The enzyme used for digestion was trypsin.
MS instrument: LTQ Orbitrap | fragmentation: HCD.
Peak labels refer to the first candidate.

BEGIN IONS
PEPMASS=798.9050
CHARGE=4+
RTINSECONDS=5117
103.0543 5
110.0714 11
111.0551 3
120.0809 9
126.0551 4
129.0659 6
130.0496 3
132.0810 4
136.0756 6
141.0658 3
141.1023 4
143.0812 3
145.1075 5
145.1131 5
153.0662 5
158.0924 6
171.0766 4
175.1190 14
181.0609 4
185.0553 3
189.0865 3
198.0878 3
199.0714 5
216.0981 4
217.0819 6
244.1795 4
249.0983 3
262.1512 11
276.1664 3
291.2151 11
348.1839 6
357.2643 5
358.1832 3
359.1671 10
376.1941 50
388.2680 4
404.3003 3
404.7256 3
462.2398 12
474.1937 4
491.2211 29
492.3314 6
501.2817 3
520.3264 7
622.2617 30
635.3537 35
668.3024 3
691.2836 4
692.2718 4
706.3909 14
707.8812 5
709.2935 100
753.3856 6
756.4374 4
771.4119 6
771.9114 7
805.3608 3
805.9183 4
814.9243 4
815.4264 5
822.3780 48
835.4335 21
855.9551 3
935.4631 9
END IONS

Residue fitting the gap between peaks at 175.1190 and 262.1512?
Between the peaks lies a gap of 87.0322, matching serine (S), for which the residue mass is 87.0320.

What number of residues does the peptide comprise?
27 amino acid residues.

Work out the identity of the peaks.
110.0714 -> imm H, 136.0756 -> imm Y, 158.0924 -> y(1)-NH3, 175.1190 -> y(1), 189.0865 -> internal-TD-CO, 198.0878 -> internal-SQ-H2O, 199.0714 -> internal-TD-H2O, 216.0981 -> internal-SQ, 217.0819 -> internal-TD, 244.1795 -> b(1), 262.1512 -> y(2), 357.2643 -> b(2), 358.1832 -> y(3)-H2O, 359.1671 -> y(3)-NH3, 376.1941 -> y(3), 474.1937 -> y(4)-NH3, 491.2211 -> y(4), 492.3314 -> a(3), 520.3264 -> b(3), 622.2617 -> y(5), 635.3537 -> b(4), 691.2836 -> y(6)-H2O, 692.2718 -> y(6)-NH3, 706.3909 -> b(5), 709.2935 -> y(6), 771.4119 -> b(12)++, 771.9114 -> b(12)++ iso1, 805.9183 -> b(13)-H2O++, 814.9243 -> b(13)++, 815.4264 -> b(13)++ iso1, 822.3780 -> y(7), 835.4335 -> b(6), 935.4631 -> y(8)

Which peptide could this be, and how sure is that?
[iTRAQ4plex]-VLYDAEISQIHQSVTDTNVILSMDNSR (99%)

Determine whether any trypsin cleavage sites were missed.
No.